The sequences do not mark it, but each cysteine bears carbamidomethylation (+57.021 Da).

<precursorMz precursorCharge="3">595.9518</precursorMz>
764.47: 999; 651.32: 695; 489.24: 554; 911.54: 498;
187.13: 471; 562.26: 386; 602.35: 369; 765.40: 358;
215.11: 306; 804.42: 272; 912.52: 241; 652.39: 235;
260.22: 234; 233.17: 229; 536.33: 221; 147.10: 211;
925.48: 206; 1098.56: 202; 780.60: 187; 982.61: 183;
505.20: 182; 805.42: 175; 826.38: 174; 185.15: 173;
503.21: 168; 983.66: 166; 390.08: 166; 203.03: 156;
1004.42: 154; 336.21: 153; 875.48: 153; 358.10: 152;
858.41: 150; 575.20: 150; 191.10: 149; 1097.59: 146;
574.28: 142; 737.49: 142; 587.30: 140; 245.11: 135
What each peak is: y1 +K = 147.10 | y2 +L = 260.22 | y4 +EF = 536.33 | y5 +D = 651.32 | y6 +L = 764.47 | y7 +F = 911.54 | y8 +A = 982.61 | y9 +D = 1097.59 | b4 = 489.24 | b4^2 = 245.11 | b5 +I = 602.35 | b7 +SD = 804.42 | b8 +A = 875.48 | b8-17 = 858.41 | b9-18 = 1004.42 | a5 = 574.28 | y5 M+1 = 652.39 | y6 M+1 = 765.40 | b7 M+1 = 805.42 | y7 M+1 = 912.52
Best candidate: VCDNISDAFLDEFLK - 0.99
PTMs: only the fixed ones
Cleavages seen: 10 of 14
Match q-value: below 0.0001
Source protein: Methionine adenosyltransferase (Nmar_0085, A9A124)
Protein positions: 20-34
Species: Nitrosopumilus maritimus
Order not shown by the fragments: V1-N4, E12-F13

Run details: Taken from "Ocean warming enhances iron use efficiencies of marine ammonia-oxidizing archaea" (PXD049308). Derived from Nitrosopumilus maritimus SCM1. Sample conditions: strain: SCM1; material: whole cells; medium: trace metal clean medium with 1 mM ammonia. Enzyme used for proteolysis: trypsin. The mass spectrometer used for acquisition was Orbitrap Fusion. Low-resolution MS/MS; allow 0.5 m/z on fragment masses.